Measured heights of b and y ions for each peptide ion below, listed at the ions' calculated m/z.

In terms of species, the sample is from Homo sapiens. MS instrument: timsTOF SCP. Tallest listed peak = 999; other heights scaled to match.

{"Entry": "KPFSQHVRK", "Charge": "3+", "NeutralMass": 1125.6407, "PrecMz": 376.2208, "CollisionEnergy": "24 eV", "peak_mz": [303.2139, 377.7196, 402.2823, 451.2538, 490.7749, 499.7802, 539.3412, 588.3140, 667.3998, 725.3729, 754.4318, 901.5002], "height": [470, 716, 559, 731, 663, 999, 515, 745, 418, 455, 917, 492], "label": ["y2", "y6^2+", "y3", "y7^2+", "b8^2+", "y8^2+", "y4", "b5", "y5", "b6", "y6", "y7"]}

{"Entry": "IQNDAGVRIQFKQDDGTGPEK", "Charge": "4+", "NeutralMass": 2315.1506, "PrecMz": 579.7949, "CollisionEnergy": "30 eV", "peak_mz": [242.1499, 373.2082, 430.2296, 471.2198, 473.7093, 484.2696, 531.2773, 537.7567, 548.2989, 588.2988, 599.2784, 611.2910, 675.3203, 703.3257, 818.3527, 854.4479, 859.4470, 887.9578, 923.4763, 946.4113, 967.5320, 980.9898], "height": [337, 717, 264, 723, 693, 380, 539, 625, 877, 405, 791, 693, 999, 325, 447, 190, 797, 496, 901, 264, 490, 950], "label": ["b2", "y3", "y4", "b4", "y9^2+", "b9^2+", "y5", "y10^2+", "b10^2+", "y6", "b6", "y11^2+", "y12^2+", "y7", "y8", "b8", "y15^2+", "y16^2+", "y17^2+", "y9", "b9", "y18^2+"]}

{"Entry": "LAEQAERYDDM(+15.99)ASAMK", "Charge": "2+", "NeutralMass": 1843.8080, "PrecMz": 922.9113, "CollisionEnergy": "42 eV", "peak_mz": [349.1904, 436.2224, 642.3093, 654.2949, 769.3219, 798.4105, 961.4738, 1076.5007, 1660.6941], "height": [401, 785, 999, 623, 709, 452, 222, 478, 77], "label": ["y3", "y4", "b6", "y6", "y7", "b7", "b8", "b9", "y14"]}

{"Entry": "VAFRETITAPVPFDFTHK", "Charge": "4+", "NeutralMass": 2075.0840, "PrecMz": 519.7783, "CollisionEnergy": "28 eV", "peak_mz": [284.1717, 385.2194, 446.2216, 459.7558, 495.2744, 495.7558, 532.2878, 544.2822, 647.3148, 704.3726, 794.3832, 817.4567, 891.4359, 918.5043, 989.5414, 1086.5942, 1087.5571, 1185.6626], "height": [185, 440, 722, 458, 480, 97, 365, 453, 440, 224, 511, 330, 999, 277, 242, 462, 44, 44], "label": ["y2", "y3", "y7^2+", "b8^2+", "b9^2+", "y8^2+", "y4", "y9^2+", "y5", "b6", "y6", "b7", "y7", "b8", "b9", "b10", "y9", "b11"]}

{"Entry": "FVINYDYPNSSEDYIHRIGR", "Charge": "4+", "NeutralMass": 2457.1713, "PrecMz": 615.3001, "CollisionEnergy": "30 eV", "peak_mz": [345.2245, 360.2282, 457.7696, 474.2711, 515.2831, 579.8044, 623.3204, 637.3344, 666.8364, 723.8578, 752.3614, 772.3842, 853.9159, 911.4294, 915.4247, 992.9610], "height": [555, 511, 528, 194, 467, 999, 946, 405, 585, 678, 251, 594, 502, 334, 251, 255], "label": ["y3", "b3", "y7^2+", "b4", "y8^2+", "y9^2+", "y10^2+", "b5", "y11^2+", "y12^2+", "b6", "y13^2+", "y14^2+", "y15^2+", "b7", "y16^2+"]}